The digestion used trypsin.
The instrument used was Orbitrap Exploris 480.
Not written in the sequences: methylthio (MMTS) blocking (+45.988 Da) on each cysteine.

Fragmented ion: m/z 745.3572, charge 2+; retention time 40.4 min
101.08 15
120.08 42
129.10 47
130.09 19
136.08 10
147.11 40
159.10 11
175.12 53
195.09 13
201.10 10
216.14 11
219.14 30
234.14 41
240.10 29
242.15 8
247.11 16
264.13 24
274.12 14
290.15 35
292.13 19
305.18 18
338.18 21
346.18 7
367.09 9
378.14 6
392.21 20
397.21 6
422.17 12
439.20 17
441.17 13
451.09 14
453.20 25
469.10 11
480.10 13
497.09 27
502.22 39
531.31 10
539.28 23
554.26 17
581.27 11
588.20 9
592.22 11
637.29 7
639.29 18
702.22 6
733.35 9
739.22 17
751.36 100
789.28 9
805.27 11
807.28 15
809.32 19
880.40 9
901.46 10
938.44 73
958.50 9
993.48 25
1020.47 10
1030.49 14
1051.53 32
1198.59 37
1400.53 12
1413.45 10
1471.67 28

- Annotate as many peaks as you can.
  y1	175.12
y2	290.15
y4	502.22
y5	639.29
y8	938.44
y9	1051.53
y10	1198.59
b2	292.13
b3	439.20
b2-H2O	274.12
b3-NH3	422.17
a2	264.13
imm(F)	120.08
imm(Y)	136.08

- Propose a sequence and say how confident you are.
  QYFIGELHPDDR [confident, 99%]

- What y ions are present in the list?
  y1, y2, y4, y5, y8, y9 and y10.

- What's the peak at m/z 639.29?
  That's y5 at m/z 639.29, in other words the last 5 residues (HPDDR), charge 1+.

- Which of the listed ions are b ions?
  b2 and b3.

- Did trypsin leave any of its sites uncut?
  It has none.